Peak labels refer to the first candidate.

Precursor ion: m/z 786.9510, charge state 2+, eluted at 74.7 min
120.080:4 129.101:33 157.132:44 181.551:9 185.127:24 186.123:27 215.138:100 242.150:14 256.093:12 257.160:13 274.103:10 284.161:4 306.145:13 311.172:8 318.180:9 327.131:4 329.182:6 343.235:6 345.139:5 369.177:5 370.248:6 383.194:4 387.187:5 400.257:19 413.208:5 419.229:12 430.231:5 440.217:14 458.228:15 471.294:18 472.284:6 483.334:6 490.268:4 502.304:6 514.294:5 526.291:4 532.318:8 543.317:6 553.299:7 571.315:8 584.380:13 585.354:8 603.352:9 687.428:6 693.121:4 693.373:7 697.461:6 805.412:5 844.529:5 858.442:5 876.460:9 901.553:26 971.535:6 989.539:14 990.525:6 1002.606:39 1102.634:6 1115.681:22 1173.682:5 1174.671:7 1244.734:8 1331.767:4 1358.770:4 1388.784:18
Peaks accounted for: 120.080: imm(F), 157.132: a2, 185.127: b2, 186.123: internal GK, 215.138: y2, 242.150: b3, 256.093: internal GSE-H2O, 257.160: internal AGK, 274.103: internal GSE, 306.145: internal TGF, 311.172: b4-H2O, 318.180: internal GFL, 329.182: b4, 343.235: y3, 370.248: internal LAGK, 387.187: internal LGSE, 400.257: y4, 419.229: internal ITGF, 430.231: a5, 440.217: b5-H2O, 458.228: b5, 471.294: y5, 543.317: a6, 553.299: b6-H2O, 571.315: b6, 584.380: y6, 697.461: y7, 844.529: y8, 858.442: b9-H2O, 876.460: b9, 901.553: y9, 971.535: b10-H2O, 989.539: b10, 1002.606: y10, 1102.634: b11, 1115.681: y11, 1244.734: y12, 1331.767: y13, 1358.770: b14, 1388.784: y14
Likeliest peptide: ALGSEITGFLLAGKPV
Probability: 0.99
Alternative assignments: none in contention
Modified residues: none; Calculated mass: 1571.8923 Da; Precursor error: -3.1 ppm; Backbone bonds with an ion: 13 of 15; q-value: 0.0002; Protein match: Secretoglobin family 1D member 1 (SCGB1D1, O95968); Precursor neutral mass: 1571.887 Da; Residues whose order the peaks leave open: A1-L2, P15-V16

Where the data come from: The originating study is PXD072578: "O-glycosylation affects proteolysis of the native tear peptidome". Sampled organism(s): Homo sapiens. Protease: none. Instrument: Orbitrap Eclipse (fragmentation by HCD).